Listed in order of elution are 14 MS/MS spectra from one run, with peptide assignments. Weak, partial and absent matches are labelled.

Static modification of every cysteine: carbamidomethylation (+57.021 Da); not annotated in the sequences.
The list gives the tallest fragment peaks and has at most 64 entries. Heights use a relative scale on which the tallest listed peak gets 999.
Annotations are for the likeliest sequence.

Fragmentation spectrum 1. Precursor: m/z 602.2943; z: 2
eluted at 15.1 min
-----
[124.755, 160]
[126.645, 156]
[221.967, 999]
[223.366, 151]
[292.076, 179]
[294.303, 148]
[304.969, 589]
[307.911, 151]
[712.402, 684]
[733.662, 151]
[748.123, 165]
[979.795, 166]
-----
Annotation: 712.402 -> y6, 292.076 -> b2 +MC
Leading candidate: MCSIPPKNEK (0.60)
Neutral mass: 1202.574 Da

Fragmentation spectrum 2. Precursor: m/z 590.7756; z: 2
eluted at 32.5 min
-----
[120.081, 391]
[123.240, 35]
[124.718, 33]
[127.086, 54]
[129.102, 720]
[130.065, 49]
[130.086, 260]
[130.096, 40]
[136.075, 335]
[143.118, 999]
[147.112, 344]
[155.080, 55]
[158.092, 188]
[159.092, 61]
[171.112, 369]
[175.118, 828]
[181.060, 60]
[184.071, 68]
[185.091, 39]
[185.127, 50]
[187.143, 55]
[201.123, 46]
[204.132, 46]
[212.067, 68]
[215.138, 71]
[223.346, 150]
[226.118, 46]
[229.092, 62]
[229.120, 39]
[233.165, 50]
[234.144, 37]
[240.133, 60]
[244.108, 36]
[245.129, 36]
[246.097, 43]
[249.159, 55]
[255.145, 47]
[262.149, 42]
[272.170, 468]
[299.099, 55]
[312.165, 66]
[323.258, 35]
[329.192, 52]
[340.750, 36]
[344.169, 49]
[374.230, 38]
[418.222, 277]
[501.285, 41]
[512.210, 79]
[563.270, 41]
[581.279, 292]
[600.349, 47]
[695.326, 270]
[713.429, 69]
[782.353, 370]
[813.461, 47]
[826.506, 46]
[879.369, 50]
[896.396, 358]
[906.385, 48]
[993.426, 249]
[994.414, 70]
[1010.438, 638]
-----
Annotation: 175.118 -> y1 +R, 418.222 -> y3 +GW, 581.279 -> y4 +Y, 695.326 -> y5 +N, 782.353 -> y6 +S, 896.396 -> y7 +N, 1010.438 -> y8 +N, 171.112 -> b2 +AV, 158.092 -> y1-NH3, 344.169 -> y2-NH3, 563.270 -> y4-H2O, 879.369 -> y7-NH3, 993.426 -> y8-NH3, 143.118 -> a2, 229.092 -> int NN, 244.108 -> int GW, 136.075 -> Imm-Y, 159.092 -> Imm-W
Leading candidate: AVNNSNYGWR (0.99)
Monoisotopic mass: 1179.5421 Da
From protein: THO complex subunit 1 (Thoc1, Q8R3N6)
Neutral mass: 1179.537 Da
Order not shown by the fragments: A1-V2, G8-W9

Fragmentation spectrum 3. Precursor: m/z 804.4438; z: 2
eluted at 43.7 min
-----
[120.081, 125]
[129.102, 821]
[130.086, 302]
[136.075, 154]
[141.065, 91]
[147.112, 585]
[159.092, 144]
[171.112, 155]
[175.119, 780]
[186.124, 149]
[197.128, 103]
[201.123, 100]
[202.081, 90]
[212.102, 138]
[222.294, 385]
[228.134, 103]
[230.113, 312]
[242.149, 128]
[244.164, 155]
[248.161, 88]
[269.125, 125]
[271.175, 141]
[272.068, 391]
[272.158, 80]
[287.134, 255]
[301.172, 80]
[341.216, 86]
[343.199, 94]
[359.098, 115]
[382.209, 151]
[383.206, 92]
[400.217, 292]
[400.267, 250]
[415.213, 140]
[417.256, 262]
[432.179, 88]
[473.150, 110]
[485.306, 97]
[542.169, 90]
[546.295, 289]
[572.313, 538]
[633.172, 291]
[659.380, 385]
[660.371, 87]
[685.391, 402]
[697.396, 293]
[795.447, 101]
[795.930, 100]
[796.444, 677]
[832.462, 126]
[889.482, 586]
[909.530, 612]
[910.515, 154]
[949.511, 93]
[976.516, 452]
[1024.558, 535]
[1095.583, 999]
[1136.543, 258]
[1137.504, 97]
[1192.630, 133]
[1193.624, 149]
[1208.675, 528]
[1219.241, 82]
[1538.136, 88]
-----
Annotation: 175.119 -> y1 +R, 417.256 -> y3 +NK, 546.295 -> y4 +E, 659.380 -> y5 +L, 796.444 -> y6 +H, 909.530 -> y7 +L, 1024.558 -> y8 +D, 1095.583 -> y9 +A, 1208.675 -> y10 +L, 171.112 -> b2 +LG, 272.158 -> b3 +T, 400.217 -> b4 +Q, 949.511 -> b9, 382.209 -> b4-H2O, 244.164 -> a3, 795.447 -> p-H2O++, 795.930 -> p-NH3++, 269.125 -> int GTQ-H2O, 287.134 -> int GTQ, 343.199 -> int TQL
Leading candidate: LGTQLADLHLENKR (0.99)
Monoisotopic mass: 1606.8791 Da
From protein: Ketosamine-3-kinase (Fn3krp, Q8K274)
Neutral mass: 1606.873 Da
Order not shown by the fragments: L1-G2, N12-K13

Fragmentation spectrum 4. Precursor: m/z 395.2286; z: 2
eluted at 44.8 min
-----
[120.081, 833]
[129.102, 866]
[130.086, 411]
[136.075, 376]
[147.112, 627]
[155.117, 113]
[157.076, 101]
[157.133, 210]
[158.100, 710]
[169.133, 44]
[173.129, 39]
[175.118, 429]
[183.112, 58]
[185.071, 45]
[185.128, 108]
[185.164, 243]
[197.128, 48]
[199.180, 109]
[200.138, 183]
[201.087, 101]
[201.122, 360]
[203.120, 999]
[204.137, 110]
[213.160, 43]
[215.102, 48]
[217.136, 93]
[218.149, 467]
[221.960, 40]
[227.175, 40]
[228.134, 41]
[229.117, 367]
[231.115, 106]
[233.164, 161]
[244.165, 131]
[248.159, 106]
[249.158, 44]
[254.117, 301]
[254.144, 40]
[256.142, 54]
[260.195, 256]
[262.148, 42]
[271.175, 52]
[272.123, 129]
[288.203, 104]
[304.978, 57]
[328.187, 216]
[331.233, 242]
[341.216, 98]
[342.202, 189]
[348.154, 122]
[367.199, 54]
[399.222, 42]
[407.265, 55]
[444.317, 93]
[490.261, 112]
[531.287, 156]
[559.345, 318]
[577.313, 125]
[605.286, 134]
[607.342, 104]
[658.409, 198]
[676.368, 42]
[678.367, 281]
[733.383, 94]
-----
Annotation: 147.112 -> y1 +K, 218.149 -> y2 +A, 331.233 -> y3 +L, 444.317 -> y4 +I, 559.345 -> y5 +D, 231.115 -> b2 +VM, 129.102 -> y1-H2O, 130.086 -> y1-NH3, 200.138 -> y2-H2O, 201.122 -> y2-NH3, 203.120 -> a2, 342.202 -> int DIL
Leading candidate: VMDILAK (0.98)
Monoisotopic mass: 788.4466 Da
Neutral mass: 788.443 Da
Order not shown by the fragments: V1-M2

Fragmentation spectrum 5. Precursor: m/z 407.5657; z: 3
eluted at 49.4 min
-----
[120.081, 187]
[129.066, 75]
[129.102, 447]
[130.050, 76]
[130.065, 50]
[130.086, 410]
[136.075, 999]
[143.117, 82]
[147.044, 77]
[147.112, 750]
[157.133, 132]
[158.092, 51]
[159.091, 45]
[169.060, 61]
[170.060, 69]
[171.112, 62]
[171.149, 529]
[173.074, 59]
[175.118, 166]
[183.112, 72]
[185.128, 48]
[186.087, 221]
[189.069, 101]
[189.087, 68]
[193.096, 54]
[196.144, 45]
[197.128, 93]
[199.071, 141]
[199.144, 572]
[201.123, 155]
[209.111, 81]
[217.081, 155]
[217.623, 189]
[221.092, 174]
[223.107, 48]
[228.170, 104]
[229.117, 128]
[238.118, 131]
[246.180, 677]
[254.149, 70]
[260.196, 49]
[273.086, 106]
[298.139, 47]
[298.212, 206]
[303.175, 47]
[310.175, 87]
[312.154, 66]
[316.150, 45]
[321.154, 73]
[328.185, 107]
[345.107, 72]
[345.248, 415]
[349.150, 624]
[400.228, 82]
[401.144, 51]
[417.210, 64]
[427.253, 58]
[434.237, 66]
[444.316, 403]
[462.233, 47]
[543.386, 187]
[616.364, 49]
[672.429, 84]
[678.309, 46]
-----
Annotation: 147.112 -> y1 +K, 246.180 -> y2 +V, 345.248 -> y3 +V, 444.316 -> y4 +V, 543.386 -> y5 +V, 672.429 -> y6 +E, 221.092 -> b2 +YG, 349.150 -> b3 +Q, 462.233 -> b4 +I, 678.309 -> b6 +SE, 129.102 -> y1-H2O, 130.086 -> y1-NH3, 228.170 -> y2-H2O, 193.096 -> a2, 321.154 -> a3, 434.237 -> a4, 158.092 -> int GQ-CO, 171.149 -> int VV-CO, 183.112 -> int IS-H2O, 186.087 -> int GQ, 189.087 -> int SE-CO, 199.071 -> int SE-H2O, 199.144 -> int VV, 201.123 -> int IS, 217.081 -> int SE, 229.117 -> int EV, 298.139 -> int SEV-H2O, 298.212 -> int VVV, 310.175 -> int EVV-H2O, 316.150 -> int SEV, 328.185 -> int EVV, 427.253 -> int EVVV, 136.075 -> Imm-Y
Leading candidate: YGQISEVVVVK (0.99)
Monoisotopic mass: 1219.6812 Da
From protein: Cold-inducible RNA-binding protein (Cirbp, P60824)
Neutral mass: 1219.675 Da
Order not shown by the fragments: Y1-G2

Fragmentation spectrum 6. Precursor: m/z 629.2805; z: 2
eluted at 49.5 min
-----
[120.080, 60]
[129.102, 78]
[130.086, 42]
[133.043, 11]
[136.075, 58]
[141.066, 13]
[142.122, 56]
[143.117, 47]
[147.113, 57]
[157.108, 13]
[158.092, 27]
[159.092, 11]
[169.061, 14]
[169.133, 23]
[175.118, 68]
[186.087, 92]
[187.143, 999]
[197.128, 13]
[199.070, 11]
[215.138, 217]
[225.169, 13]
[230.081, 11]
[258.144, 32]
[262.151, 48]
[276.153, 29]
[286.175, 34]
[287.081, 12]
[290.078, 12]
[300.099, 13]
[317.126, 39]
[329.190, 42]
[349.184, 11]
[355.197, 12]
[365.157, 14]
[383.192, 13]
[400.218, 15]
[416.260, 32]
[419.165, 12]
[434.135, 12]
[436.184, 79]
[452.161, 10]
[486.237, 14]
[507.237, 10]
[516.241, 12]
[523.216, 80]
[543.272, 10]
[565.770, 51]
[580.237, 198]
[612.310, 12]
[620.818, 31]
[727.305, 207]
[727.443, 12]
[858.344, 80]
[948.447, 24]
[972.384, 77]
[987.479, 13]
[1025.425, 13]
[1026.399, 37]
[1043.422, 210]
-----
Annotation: 147.113 -> y1 +K, 276.153 -> y2 +E, 436.184 -> y3 +C, 523.216 -> y4 +S, 580.237 -> y5 +G, 727.305 -> y6 +F, 858.344 -> y7 +M, 972.384 -> y8 +N, 1043.422 -> y9 +A, 215.138 -> b2 +TI, 286.175 -> b3 +A, 400.218 -> b4 +N, 129.102 -> y1-H2O, 130.086 -> y1-NH3, 258.144 -> y2-H2O, 1026.399 -> y9-NH3, 197.128 -> b2-H2O, 383.192 -> b4-NH3, 187.143 -> a2, 158.092 -> int AN-CO, 186.087 -> int AN, 290.078 -> int CE, 317.126 -> int ANM, 434.135 -> int GSCE, 452.161 -> int FGSC, 120.080 -> Imm-F, 133.043 -> Imm-C(cam)
Leading candidate: TIANMFGSCEK (0.99)
Monoisotopic mass: 1256.5529 Da
From protein: Lymphocyte-specific helicase (Hells, Q60848)
Neutral mass: 1256.546 Da
Order not shown by the fragments: T1-I2

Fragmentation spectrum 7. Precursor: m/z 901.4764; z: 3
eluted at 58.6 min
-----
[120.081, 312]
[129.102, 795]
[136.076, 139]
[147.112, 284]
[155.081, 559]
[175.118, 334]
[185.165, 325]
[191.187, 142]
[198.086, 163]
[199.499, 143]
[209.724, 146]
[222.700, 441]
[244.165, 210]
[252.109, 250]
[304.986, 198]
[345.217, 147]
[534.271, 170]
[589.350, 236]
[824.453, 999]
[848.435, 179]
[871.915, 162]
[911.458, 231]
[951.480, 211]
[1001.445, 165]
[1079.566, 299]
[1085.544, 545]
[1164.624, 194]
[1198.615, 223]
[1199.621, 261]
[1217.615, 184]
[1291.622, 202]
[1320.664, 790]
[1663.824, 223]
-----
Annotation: 147.112 -> y1 +K, 244.165 -> y2 +P, 824.453 -> y8, 1079.566 -> y11 +PAS, 1320.664 -> y14 +PGS, 1085.544 -> b11, 1198.615 -> b12 +I, 129.102 -> y1-H2O, 534.271 -> b11-H2O++, 1199.621 -> b12 M+1
Leading candidate: KADTTTPTPTAILAPGSPASPPGSLEPK (0.90)
Monoisotopic mass: 2701.4174 Da
From protein: Bromodomain-containing protein 2 (Brd2, Q7JJ13)
Neutral mass: 2701.407 Da
Order not shown by the fragments: K1-A11, L13-A14, P15-S17, P18-S20, P21-E26

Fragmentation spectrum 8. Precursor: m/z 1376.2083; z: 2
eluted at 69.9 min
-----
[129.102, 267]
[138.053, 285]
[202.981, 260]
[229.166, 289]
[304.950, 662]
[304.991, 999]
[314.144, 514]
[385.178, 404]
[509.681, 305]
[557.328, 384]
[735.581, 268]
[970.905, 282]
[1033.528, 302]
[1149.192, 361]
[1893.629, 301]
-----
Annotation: 557.328 -> y5, 1033.528 -> y10, 314.144 -> b3 +NAQ, 385.178 -> b4 +A, 129.102 -> y1-H2O
Leading candidate: NAQAPLSLTESHLATLASSSQSPEAIK (0.60)
Neutral mass: 2750.402 Da

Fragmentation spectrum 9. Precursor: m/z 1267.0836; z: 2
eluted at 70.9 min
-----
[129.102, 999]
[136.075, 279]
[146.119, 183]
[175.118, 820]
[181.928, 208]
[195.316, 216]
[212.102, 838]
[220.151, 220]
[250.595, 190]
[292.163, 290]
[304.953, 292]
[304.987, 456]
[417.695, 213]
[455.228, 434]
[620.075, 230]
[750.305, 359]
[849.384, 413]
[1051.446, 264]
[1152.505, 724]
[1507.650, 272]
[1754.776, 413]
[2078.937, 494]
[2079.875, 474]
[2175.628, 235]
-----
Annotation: 175.118 -> y1 +R, 849.384 -> y7, 1051.446 -> y9 +SD, 1152.505 -> y10 +T, 1754.776 -> y15, 2078.937 -> y18 +PNI, 292.163 -> b2 +YK, 455.228 -> b3 +Y, 212.102 -> int PN, 136.075 -> Imm-Y
Leading candidate: YKYPNISCELLTSDVSQMNDR (0.90)
Monoisotopic mass: 2532.1625 Da
From protein: Serine/threonine-protein phosphatase 6 regulatory subunit 3 (Ppp6r3, Q922D4)
Neutral mass: 2532.153 Da
Order not shown by the fragments: Y1-K2, P4-I6, S7-L11, S13-D14, V15-D20

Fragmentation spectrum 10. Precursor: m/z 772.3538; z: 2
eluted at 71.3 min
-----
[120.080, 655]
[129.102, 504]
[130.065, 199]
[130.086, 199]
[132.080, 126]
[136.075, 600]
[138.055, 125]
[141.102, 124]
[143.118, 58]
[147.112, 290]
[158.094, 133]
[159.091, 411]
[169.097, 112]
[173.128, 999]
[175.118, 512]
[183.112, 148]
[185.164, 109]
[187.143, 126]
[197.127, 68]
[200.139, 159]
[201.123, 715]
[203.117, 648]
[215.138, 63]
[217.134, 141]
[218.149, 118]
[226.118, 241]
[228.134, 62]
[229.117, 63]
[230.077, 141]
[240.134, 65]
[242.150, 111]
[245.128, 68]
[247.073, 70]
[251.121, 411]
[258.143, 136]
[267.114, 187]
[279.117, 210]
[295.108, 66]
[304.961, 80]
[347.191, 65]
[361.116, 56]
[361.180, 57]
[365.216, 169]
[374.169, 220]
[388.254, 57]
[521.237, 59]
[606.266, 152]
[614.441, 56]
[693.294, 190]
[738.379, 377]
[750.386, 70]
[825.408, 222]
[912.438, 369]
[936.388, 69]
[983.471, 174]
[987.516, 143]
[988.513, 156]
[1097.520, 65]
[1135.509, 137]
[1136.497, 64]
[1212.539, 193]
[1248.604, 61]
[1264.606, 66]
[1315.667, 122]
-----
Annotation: 147.112 -> y1 +K, 218.149 -> y2 +A, 365.216 -> y3 +F, 738.379 -> y6 +PFE, 825.408 -> y7 +S, 912.438 -> y8 +S, 983.471 -> y9 +A, 1097.520 -> y10 +N, 1212.539 -> y11 +D, 201.123 -> b2 +SL, 129.102 -> y1-H2O, 130.086 -> y1-NH3, 200.139 -> y2-H2O, 183.112 -> b2-H2O, 173.128 -> a2, 361.116 -> int MDN, 374.169 -> int PFE, 521.237 -> int PFEF, 120.080 -> Imm-F
Leading candidate: SLMDNASSPFEFAK (0.99)
Monoisotopic mass: 1542.7024 Da
From protein: Intraflagellar transport protein 56 (Ift56, Q8BS45)
Neutral mass: 1542.693 Da
Order not shown by the fragments: S1-L2, P9-E11

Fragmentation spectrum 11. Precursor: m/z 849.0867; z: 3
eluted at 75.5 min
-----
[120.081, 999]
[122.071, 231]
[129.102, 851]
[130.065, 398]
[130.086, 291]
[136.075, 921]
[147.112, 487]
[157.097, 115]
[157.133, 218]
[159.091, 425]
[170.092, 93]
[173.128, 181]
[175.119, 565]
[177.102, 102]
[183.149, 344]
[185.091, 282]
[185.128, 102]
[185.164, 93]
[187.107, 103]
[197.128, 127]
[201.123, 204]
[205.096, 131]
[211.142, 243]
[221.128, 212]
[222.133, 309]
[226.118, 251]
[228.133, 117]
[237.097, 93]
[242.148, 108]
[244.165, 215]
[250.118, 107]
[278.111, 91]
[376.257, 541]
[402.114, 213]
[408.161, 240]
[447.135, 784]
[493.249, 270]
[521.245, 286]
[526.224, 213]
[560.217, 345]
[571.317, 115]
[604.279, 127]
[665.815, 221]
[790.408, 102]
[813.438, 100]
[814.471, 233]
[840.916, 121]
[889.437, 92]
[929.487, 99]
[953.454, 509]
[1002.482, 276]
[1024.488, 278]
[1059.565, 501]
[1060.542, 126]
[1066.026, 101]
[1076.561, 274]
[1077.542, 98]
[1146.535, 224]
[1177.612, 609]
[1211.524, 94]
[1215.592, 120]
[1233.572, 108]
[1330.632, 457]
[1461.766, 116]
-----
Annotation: 175.119 -> y1 +R, 790.408 -> y6, 1002.482 -> y8 +PD, 1146.535 -> y10 +SG, 1233.572 -> y11 +S, 1330.632 -> y12 +P, 665.815 -> y12++, 521.245 -> y9-H2O++, 211.142 -> b2-NH3, 159.091 -> Imm-W
Leading candidate: KVVLTAGSEGWSPSSGPDMEELLR (0.90)
Monoisotopic mass: 2544.2530 Da
From protein: WD repeat-containing protein 81 (Wdr81, Q5ND34)
Neutral mass: 2544.238 Da
Order not shown by the fragments: K1-S12, S15-G16, P17-D18, M19-L23

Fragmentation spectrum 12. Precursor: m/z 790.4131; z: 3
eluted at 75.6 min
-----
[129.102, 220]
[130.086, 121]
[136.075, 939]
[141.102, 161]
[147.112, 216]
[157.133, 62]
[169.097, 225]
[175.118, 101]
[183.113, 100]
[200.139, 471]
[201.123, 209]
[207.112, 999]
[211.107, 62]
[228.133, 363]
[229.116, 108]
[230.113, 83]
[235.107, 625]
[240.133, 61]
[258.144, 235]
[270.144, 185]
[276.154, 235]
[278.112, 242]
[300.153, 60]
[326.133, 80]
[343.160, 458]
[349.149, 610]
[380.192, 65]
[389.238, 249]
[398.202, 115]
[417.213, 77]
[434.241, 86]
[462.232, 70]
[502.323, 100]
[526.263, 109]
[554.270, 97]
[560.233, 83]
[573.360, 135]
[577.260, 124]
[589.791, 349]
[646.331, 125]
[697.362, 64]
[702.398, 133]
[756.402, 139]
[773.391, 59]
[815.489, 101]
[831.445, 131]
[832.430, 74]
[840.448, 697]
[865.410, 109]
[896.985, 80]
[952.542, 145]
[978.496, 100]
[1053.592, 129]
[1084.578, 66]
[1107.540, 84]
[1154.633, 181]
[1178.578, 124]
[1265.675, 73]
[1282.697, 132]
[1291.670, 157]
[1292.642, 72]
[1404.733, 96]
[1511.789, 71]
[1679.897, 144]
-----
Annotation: 147.112 -> y1 +K, 276.154 -> y2 +E, 389.238 -> y3 +L, 502.323 -> y4 +L, 573.360 -> y5 +A, 702.398 -> y6 +E, 815.489 -> y7 +I, 952.542 -> y8 +H, 1053.592 -> y9 +T, 1154.633 -> y10 +T, 1282.697 -> y11 +Q, 1511.789 -> y13 +TQ, 756.402 -> y13++, 1679.897 -> y15 +PA, 840.448 -> y15++, 896.985 -> y16++ +I, 235.107 -> b2 +AY, 349.149 -> b3 +N, 462.232 -> b4 +I, 577.260 -> b5 +D, 129.102 -> y1-H2O, 130.086 -> y1-NH3, 258.144 -> y2-H2O, 1265.675 -> y11-NH3, 697.362 -> y12-NH3++, 831.445 -> y15-H2O++, 560.233 -> b5-NH3, 207.112 -> a2, 434.241 -> a4, 141.102 -> int PA-CO, 169.097 -> int PA, 200.139 -> int NI-CO, 201.123 -> int ID-CO, 228.133 -> int NI, 229.116 -> int ID, 230.113 -> int TQ, 270.144 -> int PAT, 278.112 -> int YN, 343.160 -> int NID, 380.192 -> int HIE, 398.202 -> int PATQ, 526.263 -> int PATQQ, 136.075 -> Imm-Y
Leading candidate: AYNIDIPATQQTTHIEALLEK (0.99)
Monoisotopic mass: 2368.2274 Da
From protein: Structural maintenance of chromosomes flexible hinge domain-containing protein 1 (Smchd1, Q6P5D8)
Neutral mass: 2368.217 Da
Order not shown by the fragments: A1-Y2, P7-A8, T9-Q10

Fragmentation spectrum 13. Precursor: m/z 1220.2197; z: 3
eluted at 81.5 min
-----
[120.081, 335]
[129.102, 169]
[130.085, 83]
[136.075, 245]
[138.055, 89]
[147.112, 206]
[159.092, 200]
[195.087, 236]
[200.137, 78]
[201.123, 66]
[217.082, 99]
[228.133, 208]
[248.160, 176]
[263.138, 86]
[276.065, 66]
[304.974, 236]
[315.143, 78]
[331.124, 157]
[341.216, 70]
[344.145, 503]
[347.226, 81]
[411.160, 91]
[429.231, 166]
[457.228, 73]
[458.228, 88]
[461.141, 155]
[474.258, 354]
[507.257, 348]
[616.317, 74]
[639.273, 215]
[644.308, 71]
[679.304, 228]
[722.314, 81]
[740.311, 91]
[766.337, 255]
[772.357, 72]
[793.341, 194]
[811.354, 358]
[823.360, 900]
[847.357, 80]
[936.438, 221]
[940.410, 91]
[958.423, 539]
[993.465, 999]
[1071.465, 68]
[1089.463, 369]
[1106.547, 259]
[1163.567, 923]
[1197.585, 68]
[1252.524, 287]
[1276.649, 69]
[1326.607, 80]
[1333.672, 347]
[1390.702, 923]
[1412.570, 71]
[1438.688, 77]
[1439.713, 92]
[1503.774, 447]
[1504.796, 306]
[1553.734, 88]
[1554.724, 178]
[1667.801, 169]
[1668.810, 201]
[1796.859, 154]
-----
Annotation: 147.112 -> y1 +K, 347.226 -> y3 +TV, 507.257 -> y4 +C, 679.304 -> y6 +GD, 766.337 -> y7 +S, 823.360 -> y8 +G, 936.438 -> y9 +L, 993.465 -> y10 +G, 1106.547 -> y11 +L, 1163.567 -> y12 +G, 1276.649 -> y13 +L, 1333.672 -> y14 +G, 1390.702 -> y15 +G, 1503.774 -> y16 +L, 195.087 -> b2 +GH, 411.160 -> b4 +SE, 639.273 -> b6 +LD, 740.311 -> b7 +T, 811.354 -> b8 +A, 958.423 -> b9 +F, 1089.463 -> b10 +M, 1252.524 -> b11 +Y, 129.102 -> y1-H2O, 130.085 -> y1-NH3, 722.314 -> b7-H2O, 793.341 -> b8-H2O, 940.410 -> b9-H2O, 200.137 -> int NI-CO, 201.123 -> int TV, 217.082 -> int SE, 228.133 -> int NI, 276.065 -> int CD, 331.124 -> int SEN, 341.216 -> int NIL, 461.141 -> int CDGQ, 120.081 -> Imm-F, 136.075 -> Imm-Y
Leading candidate: GHSELDTAFMYCDGQSENILGGLGLGLGSGDCTVK (0.99)
Monoisotopic mass: 3657.6385 Da
From protein: Aflatoxin B1 aldehyde reductase member 2 (Akr7a2, Q8CG76)
Neutral mass: 3657.637 Da
Order not shown by the fragments: G1-H2, S3-E4, L5-D6, C12-I19, G30-D31, T33-V34

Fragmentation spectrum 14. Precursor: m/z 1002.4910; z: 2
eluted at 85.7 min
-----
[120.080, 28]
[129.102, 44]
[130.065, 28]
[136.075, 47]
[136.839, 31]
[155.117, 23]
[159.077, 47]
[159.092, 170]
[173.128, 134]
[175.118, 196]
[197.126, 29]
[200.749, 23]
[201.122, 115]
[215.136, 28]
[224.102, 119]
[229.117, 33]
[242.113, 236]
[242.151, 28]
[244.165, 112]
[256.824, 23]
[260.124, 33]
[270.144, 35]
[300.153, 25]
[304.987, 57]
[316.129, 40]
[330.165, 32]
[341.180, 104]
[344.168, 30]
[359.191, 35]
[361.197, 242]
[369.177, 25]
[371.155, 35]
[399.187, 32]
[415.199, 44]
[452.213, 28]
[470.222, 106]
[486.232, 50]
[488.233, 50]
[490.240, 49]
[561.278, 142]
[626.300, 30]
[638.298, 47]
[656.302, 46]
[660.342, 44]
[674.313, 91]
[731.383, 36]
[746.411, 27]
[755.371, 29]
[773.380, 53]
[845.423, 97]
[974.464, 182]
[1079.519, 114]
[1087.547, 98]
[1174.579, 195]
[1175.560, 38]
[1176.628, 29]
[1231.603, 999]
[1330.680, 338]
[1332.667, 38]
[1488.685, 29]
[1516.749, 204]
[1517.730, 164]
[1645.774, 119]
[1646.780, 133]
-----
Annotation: 175.118 -> y1 +R, 361.197 -> y2 +W, 490.240 -> y3 +E, 561.278 -> y4 +A, 660.342 -> y5 +V, 731.383 -> y6 +A, 845.423 -> y7 +N, 974.464 -> y8 +E, 1087.547 -> y9 +L, 1174.579 -> y10 +S, 1231.603 -> y11 +G, 1330.680 -> y12 +V, 1516.749 -> y13 +W, 1645.774 -> y14 +E, 159.077 -> b2 +AS, 260.124 -> b3 +T, 359.191 -> b4 +V, 488.233 -> b5 +E, 674.313 -> b6 +W, 773.380 -> b7 +V, 344.168 -> y2-NH3, 242.113 -> b3-H2O, 341.180 -> b4-H2O, 470.222 -> b5-H2O, 656.302 -> b6-H2O, 755.371 -> b7-H2O, 173.128 -> int TV-CO, 201.122 -> int TV, 229.117 -> int VE, 242.151 -> int AVA, 300.153 -> int VAE, 316.129 -> int EW, 330.165 -> int TVE, 415.199 -> int VEW, 486.232 -> int VAEW, 159.092 -> Imm-W, 1646.780 -> y14 M+1
Leading candidate: ASTVEWVGSLENAVAEWR (0.99)
Monoisotopic mass: 2002.9749 Da
From protein: Kinesin-like protein KIF14 (Kif14, L0N7N1)
Neutral mass: 2002.967 Da
Order not shown by the fragments: A1-S2

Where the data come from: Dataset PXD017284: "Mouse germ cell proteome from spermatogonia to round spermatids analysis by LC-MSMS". Organism(s): Mus musculus. Sample details: material: male germ cells; fraction: fraction 3. Protease for the digest: trypsin. How were the spectra acquired? On Q Exactive HF, using HCD.